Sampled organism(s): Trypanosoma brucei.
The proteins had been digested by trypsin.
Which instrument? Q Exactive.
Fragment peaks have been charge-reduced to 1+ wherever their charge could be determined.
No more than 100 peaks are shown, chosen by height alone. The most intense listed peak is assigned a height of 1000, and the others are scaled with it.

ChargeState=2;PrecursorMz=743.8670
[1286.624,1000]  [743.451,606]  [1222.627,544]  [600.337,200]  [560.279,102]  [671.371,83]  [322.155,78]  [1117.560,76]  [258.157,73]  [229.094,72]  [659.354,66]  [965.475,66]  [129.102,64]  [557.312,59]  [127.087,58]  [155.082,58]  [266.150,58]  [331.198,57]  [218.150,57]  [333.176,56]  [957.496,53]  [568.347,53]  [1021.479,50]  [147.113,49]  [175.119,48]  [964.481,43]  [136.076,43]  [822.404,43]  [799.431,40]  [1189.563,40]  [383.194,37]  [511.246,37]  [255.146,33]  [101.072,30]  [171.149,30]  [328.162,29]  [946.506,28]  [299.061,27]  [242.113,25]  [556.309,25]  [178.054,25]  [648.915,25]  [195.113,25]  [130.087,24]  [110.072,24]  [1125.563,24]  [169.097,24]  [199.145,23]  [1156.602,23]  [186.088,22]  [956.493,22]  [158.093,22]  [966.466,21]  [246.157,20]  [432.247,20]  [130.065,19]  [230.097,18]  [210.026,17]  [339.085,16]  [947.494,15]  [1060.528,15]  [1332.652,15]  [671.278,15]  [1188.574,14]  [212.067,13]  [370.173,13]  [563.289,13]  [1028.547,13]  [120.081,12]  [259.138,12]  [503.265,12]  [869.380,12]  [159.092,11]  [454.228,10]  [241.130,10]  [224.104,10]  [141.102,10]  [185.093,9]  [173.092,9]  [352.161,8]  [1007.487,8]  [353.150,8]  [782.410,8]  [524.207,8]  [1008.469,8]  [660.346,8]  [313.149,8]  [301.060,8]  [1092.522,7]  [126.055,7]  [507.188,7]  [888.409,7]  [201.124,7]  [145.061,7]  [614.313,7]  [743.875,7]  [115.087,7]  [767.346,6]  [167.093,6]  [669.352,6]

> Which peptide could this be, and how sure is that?
GPSQGNFQAPAVDAK
Match probability: 0.99

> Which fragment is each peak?
101.07 immonium Q; 120.08 immonium F; 127.09 a2; 129.10 y1-H2O; 130.09 y1-NH3; 147.11 y1; 155.08 b2; 201.12 y2-NH3; 218.15 y2; 224.10 b3-H2O; 242.11 b3; 313.15 internal-PSQ; 333.18 y3; 352.16 b4-H2O; 353.15 b4-NH3; 370.17 b4; 383.19 internal-PAVD; 432.25 y4; 454.23 internal-PAVDA; 524.21 b6-NH3; 600.34 y6; 614.31 y12-H2O++; 671.28 b7-NH3; 671.37 y7; 782.41 y8-NH3; 799.43 y8; 869.38 b9-H2O; 946.51 y9; 1117.56 y11; 1332.65 y13